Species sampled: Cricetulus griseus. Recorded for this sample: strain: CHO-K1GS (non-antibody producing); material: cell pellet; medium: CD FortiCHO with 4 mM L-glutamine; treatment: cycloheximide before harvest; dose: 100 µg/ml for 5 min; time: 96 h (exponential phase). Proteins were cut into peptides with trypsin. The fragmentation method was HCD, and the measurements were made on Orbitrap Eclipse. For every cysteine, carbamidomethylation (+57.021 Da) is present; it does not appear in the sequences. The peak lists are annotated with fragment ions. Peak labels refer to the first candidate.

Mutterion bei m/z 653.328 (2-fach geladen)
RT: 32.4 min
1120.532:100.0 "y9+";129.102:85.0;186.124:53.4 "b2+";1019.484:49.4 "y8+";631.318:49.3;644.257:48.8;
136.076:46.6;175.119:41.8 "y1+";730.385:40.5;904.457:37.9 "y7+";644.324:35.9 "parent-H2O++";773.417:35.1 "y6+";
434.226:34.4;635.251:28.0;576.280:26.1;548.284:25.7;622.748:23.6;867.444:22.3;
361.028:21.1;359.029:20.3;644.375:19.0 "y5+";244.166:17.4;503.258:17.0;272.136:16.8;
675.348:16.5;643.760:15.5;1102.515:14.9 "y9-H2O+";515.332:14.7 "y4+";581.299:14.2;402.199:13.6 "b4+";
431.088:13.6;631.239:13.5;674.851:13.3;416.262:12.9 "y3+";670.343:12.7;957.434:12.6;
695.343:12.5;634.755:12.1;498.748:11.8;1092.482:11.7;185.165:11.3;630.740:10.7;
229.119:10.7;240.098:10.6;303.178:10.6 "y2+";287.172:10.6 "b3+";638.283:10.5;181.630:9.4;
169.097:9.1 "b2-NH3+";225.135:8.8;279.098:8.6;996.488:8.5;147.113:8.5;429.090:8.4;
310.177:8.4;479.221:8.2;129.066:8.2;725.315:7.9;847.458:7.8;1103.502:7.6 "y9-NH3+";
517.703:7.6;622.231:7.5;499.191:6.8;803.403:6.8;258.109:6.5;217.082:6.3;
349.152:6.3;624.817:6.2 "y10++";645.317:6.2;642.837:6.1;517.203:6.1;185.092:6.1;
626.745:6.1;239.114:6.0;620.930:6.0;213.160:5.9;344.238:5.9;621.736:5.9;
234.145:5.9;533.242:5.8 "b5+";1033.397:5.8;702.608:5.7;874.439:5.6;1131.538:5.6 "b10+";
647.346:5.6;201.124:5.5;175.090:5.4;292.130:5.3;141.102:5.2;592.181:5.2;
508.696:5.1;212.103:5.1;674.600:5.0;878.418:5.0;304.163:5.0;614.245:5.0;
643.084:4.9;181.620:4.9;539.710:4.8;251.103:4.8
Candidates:
1) GKTDMEEVIQR	99%
Intensity explained: 32%
Protein's organism: Cricetulus griseus